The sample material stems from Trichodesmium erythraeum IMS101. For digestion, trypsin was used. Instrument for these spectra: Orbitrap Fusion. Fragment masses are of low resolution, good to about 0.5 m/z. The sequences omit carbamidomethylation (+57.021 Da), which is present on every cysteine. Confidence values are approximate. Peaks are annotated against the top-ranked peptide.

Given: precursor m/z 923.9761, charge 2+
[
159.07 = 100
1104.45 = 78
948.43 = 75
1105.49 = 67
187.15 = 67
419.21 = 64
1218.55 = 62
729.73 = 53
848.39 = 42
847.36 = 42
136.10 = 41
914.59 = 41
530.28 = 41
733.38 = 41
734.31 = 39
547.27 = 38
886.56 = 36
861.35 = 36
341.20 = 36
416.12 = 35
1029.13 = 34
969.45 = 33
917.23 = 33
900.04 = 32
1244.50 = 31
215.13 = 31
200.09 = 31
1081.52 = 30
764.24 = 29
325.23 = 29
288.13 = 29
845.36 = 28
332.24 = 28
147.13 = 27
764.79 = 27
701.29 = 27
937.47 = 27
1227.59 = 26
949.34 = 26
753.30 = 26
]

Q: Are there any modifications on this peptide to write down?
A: The answer is no.

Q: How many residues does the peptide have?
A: Its length is 16 residues.

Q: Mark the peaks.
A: y1 = 147.13 | y3 = 332.24 | y4 = 419.21 | y5 = 547.27 | y6 = 733.38 | y7 = 847.36 | y8 = 948.43 | y10 = 1104.45 | b2 = 215.13 | a2 = 187.15 | imm W = 159.07 | y8 M+1 = 949.34 | y10 M+1 = 1105.49

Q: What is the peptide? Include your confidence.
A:
1. TIWTQLGVTNWQSANK (99%)

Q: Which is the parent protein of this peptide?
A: CoA-binding (Tery_2396, Q112G0), residues 100 to 115.

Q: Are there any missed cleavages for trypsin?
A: Zero missed sites.

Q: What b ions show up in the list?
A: b2.

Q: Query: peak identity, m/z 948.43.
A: The peak at m/z 948.43 is assigned to y8, which represents the last 8 residues (TNWQSANK), charge 1+.